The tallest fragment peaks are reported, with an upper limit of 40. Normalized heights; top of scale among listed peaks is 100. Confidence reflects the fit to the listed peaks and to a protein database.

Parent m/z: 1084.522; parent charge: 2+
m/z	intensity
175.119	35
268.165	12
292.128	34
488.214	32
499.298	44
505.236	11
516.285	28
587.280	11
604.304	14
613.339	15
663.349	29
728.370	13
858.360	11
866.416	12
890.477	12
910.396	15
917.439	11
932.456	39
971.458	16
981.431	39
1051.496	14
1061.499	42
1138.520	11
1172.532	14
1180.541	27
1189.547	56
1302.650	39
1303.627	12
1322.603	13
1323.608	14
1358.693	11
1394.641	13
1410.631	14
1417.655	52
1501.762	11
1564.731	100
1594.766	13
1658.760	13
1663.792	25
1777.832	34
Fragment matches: 175.119 [y1 +R], 499.298 [y4 +PQV], 613.339 [y5 +N], 728.370 [y6 +D], 932.456 [y8 +GF], 1061.499 [y9 +Q[+0.9840]], 1189.547 [y10 +Q], 1302.650 [y11 +I], 1417.655 [y12 +D], 1564.731 [y13 +F], 1663.792 [y14 +V], 1777.832 [y15 +N], 292.128 [b3 +GYA], 505.236 [b5 +VN], 604.304 [b6 +V], 866.416 [b8 +FD], 1172.532 [y10-NH3], 488.214 [b5-NH3], 587.280 [b6-NH3]
First choice: GYAVNVFDIQQ[+0.9840]GFDNPQVR
Conf.: 0.99
Calculated monoisotopic mass: 2167.0334 Da; Matched intensity: 65%; Protein's organism: Homo sapiens; Measured neutral mass: 2167.029 Da; Order not fixed by the main ion series: G1-A3, G12-F13, P16-V18

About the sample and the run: Species: Homo sapiens. The sample: run type: fraction series; strain: Jurkat; material: cell lysate; extract: ubiquitinated peptides (COFRADIC enrichment); method: Q Exactive. The peptides result from digestion with trypsin. Peptide fragmentation: HCD.